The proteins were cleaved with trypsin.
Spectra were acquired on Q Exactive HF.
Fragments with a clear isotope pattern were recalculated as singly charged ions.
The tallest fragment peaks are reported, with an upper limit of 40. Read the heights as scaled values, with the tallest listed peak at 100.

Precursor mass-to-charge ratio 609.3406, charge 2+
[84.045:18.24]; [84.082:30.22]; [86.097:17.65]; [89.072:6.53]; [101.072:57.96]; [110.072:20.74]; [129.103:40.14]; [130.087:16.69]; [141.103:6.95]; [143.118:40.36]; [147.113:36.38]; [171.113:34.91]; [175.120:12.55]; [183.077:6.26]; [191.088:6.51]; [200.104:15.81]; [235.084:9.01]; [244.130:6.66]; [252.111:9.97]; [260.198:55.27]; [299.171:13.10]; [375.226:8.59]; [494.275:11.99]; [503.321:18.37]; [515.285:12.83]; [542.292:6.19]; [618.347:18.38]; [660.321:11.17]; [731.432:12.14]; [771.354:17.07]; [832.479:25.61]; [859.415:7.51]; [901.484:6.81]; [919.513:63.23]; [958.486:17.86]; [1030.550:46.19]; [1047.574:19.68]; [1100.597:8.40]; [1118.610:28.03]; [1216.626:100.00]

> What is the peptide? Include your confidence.
  VAQSTIDKDLK (99%)

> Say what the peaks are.
84.045  imm. Q-NH3
84.082  imm. K-NH3
86.097  imm. L/I
101.072  imm. Q
129.103  y1-H2O
130.087  y1-NH3
143.118  a2
147.113  y1
171.113  b2
200.104  int AQ
244.130  int DK
260.198  y2
299.171  b3
375.226  y3
503.321  y4
515.285  y9-H2O++
618.347  y5
731.432  y6
832.479  y7
919.513  y8
958.486  b9
1030.550  y9-NH3
1047.574  y9
1100.597  y10-H2O
1118.610  y10